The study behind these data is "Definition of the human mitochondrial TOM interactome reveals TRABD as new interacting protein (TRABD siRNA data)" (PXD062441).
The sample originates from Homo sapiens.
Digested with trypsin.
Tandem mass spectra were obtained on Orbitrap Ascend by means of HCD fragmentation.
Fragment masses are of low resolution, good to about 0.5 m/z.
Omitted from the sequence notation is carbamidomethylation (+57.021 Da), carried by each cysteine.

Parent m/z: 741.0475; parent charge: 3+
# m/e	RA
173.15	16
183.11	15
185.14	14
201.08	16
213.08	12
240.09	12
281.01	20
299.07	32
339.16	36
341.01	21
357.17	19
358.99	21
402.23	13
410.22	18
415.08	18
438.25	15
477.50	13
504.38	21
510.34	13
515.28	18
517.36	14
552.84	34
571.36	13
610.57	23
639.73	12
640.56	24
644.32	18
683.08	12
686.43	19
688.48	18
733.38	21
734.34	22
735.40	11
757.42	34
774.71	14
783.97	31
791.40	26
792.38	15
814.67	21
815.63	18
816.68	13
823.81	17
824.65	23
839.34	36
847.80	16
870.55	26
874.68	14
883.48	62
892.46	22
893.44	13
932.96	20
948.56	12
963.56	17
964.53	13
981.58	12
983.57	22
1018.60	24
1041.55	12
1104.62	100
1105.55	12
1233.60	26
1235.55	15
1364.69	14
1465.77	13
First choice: VGVTVAQTTMEPHLLEACVR(+10)
Reliability: 0.99
Next best: none close
Modified residues: a heavy SILAC label on R20
Molecular formula: C88[13C]6H159N23[15N]4O30S2
Monoisotopic mass: 2220.1270 Da
Precursor error: -2.9 ppm
Backbone bonds with an ion: 15 of 19
Protein: Glutamine--tRNA ligase (QARS1, P47897)
Residues: 539-558
Protein's organism: Homo sapiens
Neutral mass: 2220.121 Da
Peak labels:
| m/z | ion |
|---|---|
| 185.14 | y1 |
| 339.16 | b4-H2O |
| 357.17 | b4 |
| 438.25 | b5-H2O |
| 504.38 | y8 2+ |
| 515.28 | y4 |
| 552.84 | y9 2+ |
| 644.32 | y5 |
| 683.08 | y11 2+ |
| 757.42 | y6 |
| 783.97 | y13 2+ |
| 847.80 | y14 2+ |
| 870.55 | y7 |
| 883.48 | y15 2+ |
| 932.96 | y16 2+ |
| 983.57 | y17 2+ |
| 1104.62 | y9 |
| 1105.55 | y9 isotope |
| 1233.60 | y10 |
| 1364.69 | y11 |
| 1465.77 | y12 |